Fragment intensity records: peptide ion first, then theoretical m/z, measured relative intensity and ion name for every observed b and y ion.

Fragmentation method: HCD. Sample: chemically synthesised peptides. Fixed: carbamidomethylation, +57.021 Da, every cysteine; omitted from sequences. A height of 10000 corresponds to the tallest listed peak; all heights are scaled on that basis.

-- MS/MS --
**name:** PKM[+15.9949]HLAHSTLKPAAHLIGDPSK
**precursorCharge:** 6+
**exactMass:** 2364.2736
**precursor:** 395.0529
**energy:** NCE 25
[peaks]
147.113 1643 <y1>
166.102 2087 <y3^2+>
226.155 590 <b2>
234.145 3115 <y2>
255.628 215 <b4^2+>
277.815 646 <b7^3+>
306.825 99 <b8^3+>
308.669 186 <y6^2+>
312.170 343 <b5^2+>
331.198 10000 <y3>
340.508 108 <b9^3+>
347.689 286 <b6^2+>
365.211 137 <y7^2+>
369.205 629 <y11^3+>
373.190 120 <b3>
378.203 159 <b10^3+>
416.218 1415 <b7^2+>
420.901 153 <b11^3+>
433.740 164 <y8^2+>
446.225 344 <y4>
469.259 315 <y9^2+>
483.280 268 <y14^3+>
500.610 1199 <b14^3+>
503.246 4368 <y5>
504.777 241 <y10^2+>
512.291 234 <y15^3+>
546.296 9644 <b15^3+>
553.304 948 <y11^2+>
566.800 889 <b10^2+>
583.991 1823 <b16^3+>
616.330 722 <y6>
619.351 341 <y18^3+>
623.333 151 <b5>
630.848 369 <b11^2+>
679.035 153 <b19^3+>
679.374 450 <b12^2+>
694.370 199 <b6>

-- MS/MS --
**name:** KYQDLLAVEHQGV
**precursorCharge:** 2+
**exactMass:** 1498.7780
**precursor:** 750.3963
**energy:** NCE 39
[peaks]
118.086 3412 <y1>
175.108 1119 <y2>
292.166 3495 <b2>
303.166 3988 <y3>
416.732 563 <b7^2+>
420.224 3867 <b3>
440.225 10000 <y4>
535.251 3549 <b4>
569.268 2709 <y5>
599.317 1088 <b10^2+>
648.335 2969 <b5>
668.336 1830 <y6>
739.373 2845 <y7>
761.419 3061 <b6>
832.456 3883 <b7>
852.457 1373 <y8>
931.525 1820 <b8>
965.541 561 <y9>
1060.567 2324 <b9>
1080.568 660 <y10>
1197.626 626 <b10>

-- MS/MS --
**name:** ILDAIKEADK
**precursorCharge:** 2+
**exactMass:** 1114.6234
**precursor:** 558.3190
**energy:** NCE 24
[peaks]
147.113 1244 <y1>
227.175 3430 <b2>
262.140 350 <y2>
333.177 540 <y3>
342.202 1466 <b3>
387.721 325 <y7^2+>
413.239 1403 <b4>
445.235 3386 <y8^2+>
462.219 886 <y4>
501.777 5127 <y9^2+>
526.324 740 <b5>
590.314 1871 <y5>
703.398 1428 <y6>
774.436 1786 <y7>
783.461 499 <b7>
854.498 326 <b8>
889.463 10000 <y8>
969.525 1315 <b9>
1002.547 1436 <y9>

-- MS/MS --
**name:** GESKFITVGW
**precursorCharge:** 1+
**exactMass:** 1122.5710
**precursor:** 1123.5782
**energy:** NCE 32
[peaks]
187.071 913 <b2>
205.097 413 <y1>
262.119 912 <y2>
274.103 800 <b3>
402.198 3240 <b4>
549.267 10000 <b5>
662.351 6494 <b6>
763.398 2866 <b7>
862.467 3235 <b8>
919.488 1283 <b9>
937.514 610 <y8>

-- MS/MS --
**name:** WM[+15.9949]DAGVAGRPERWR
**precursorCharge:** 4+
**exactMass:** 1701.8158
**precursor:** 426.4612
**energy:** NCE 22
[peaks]
175.119 81 <y1>
259.153 228 <y3^2+>
334.122 472 <b2>
343.190 104 <y8^3+>
372.201 74 <y5^2+>
376.212 28 <y9^3+>
395.220 699 <y10^3+>
418.899 2761 <y11^3+>
449.149 92 <b3>
457.241 8472 <y12^3+>
478.762 178 <y7^2+>
506.253 10000 <y13^3+>
510.242 131 <b13^3+>
514.281 1067 <y8^2+>
517.299 55 <y3>
529.248 120 <b10^2+>
563.815 166 <y9^2+>
577.208 116 <b5>
592.326 1140 <y10^2+>
593.769 49 <b11^2+>
627.844 477 <y11^2+>
685.358 238 <y12^2+>

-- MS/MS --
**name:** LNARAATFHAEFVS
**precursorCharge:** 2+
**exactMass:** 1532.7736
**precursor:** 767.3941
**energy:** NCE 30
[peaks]
205.118 126 <y2>
228.134 72 <b2>
352.187 90 <y3>
423.235 43 <b8^2+>
455.272 94 <b4>
491.764 3044 <b9^2+>
527.283 3232 <b10^2+>
591.804 10000 <b11^2+>
597.347 122 <b6>
665.339 5977 <b12^2+>
689.325 188 <y6>
698.394 241 <b7>
714.873 1804 <b13^2+>
845.463 1537 <b8>
982.522 676 <b9>
1053.559 219 <b10>
1182.601 223 <b11>

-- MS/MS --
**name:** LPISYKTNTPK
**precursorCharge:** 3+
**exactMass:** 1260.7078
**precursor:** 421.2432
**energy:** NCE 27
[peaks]
147.113 414 <y1>
211.144 2524 <b2>
244.166 1491 <y2>
280.656 155 <y5^2+>
324.228 48 <b3>
344.703 384 <y6^2+>
345.213 313 <y3>
411.260 63 <b4>
426.235 653 <y7^2+>
459.256 363 <y4>
459.258 363 <b8^2+>
469.751 5446 <y8^2+>
526.293 4388 <y9^2+>
560.304 1498 <y5>
574.819 10000 <y10^2+>
688.399 773 <y6>
702.419 18 <b6>
851.462 535 <y7>
938.494 2159 <y8>
1051.578 235 <y9>

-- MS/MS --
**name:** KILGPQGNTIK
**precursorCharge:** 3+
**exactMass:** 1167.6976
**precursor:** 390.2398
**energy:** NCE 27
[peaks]
147.113 1282 <y1>
206.650 36 <b4^2+>
238.147 75 <y4^2+>
242.186 592 <b2>
255.176 188 <b5^2+>
260.197 842 <y2>
266.658 24 <y5^2+>
319.205 94 <b6^2+>
347.716 71 <b7^2+>
355.270 1510 <b3>
361.245 657 <y3>
379.214 2058 <y7^2+>
407.725 827 <y8^2+>
412.292 9121 <b4>
455.261 89 <b9^2+>
464.267 180 <y9^2+>
475.287 812 <y4>
509.345 1168 <b5>
532.309 10000 <y5>
637.403 140 <b6>
660.367 2140 <y6>
694.425 46 <b7>
757.420 166 <y7>
808.468 44 <b8>
814.442 249 <y8>
909.515 104 <b9>

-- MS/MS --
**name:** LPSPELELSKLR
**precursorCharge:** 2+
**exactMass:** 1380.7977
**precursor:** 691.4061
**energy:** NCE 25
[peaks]
175.119 521 <y1>
211.144 1783 <b2>
288.203 198 <y2>
298.176 2159 <b3>
395.229 68 <b4>
416.298 181 <y3>
429.774 58 <y7^2+>
494.295 117 <y8^2+>
503.330 492 <y4>
524.271 376 <b5>
542.822 6655 <y9^2+>
586.338 5405 <y10^2+>
616.414 735 <y5>
634.864 10000 <y11^2+>
637.356 316 <b6>
745.457 815 <y6>
766.398 307 <b7>
858.541 780 <y7>
879.482 171 <b8>
966.514 70 <b9>
987.583 294 <y8>
1084.636 2827 <y9>
1094.609 118 <b10>
1171.668 2480 <y10>
1207.693 138 <b11>
1268.721 276 <y11>

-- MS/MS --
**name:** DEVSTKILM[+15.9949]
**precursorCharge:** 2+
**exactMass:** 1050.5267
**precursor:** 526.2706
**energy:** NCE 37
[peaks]
166.053 4363 <y1>
245.077 10000 <b2>
279.137 1542 <y2>
344.145 637 <b3>
392.221 442 <y3>
468.757 467 <y8^2+>
520.316 986 <y4>
532.225 149 <b5>
621.364 1105 <y5>
708.396 3188 <y6>
773.404 518 <b7>
807.464 956 <y7>
886.488 136 <b8>